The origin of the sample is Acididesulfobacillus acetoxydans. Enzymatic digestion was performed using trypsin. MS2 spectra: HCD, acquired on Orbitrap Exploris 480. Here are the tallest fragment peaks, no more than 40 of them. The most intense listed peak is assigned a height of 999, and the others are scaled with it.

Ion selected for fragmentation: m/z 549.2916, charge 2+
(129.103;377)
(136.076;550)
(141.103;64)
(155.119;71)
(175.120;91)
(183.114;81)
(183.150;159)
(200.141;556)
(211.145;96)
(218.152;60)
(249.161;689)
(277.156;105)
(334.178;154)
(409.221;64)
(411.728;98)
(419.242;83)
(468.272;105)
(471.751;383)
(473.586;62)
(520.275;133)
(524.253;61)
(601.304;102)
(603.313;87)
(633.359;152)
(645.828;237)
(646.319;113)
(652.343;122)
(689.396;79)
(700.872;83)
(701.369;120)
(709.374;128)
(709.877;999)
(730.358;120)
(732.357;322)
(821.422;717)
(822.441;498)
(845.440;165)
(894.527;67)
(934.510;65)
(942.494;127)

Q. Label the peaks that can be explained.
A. {"y8": 821.422, "a2": 249.161, "Y immonium": 136.076, "y1-H2O": 129.103, "b3": 334.178, "y6": 633.359, "y5": 520.275, "b2": 277.156, "y9": 934.510}

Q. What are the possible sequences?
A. YIGMLGSQTK
Posterior probability: 99%

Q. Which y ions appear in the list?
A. y5, y6, y8 and y9.

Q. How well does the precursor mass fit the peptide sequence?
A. Calculated m/z 549.2866 implies an error of +9.1 ppm.

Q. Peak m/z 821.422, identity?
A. It is y8 at m/z 821.422: the last 8 residues (GMLGSQTK), charge 1+.

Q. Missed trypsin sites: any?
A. The peptide contains none.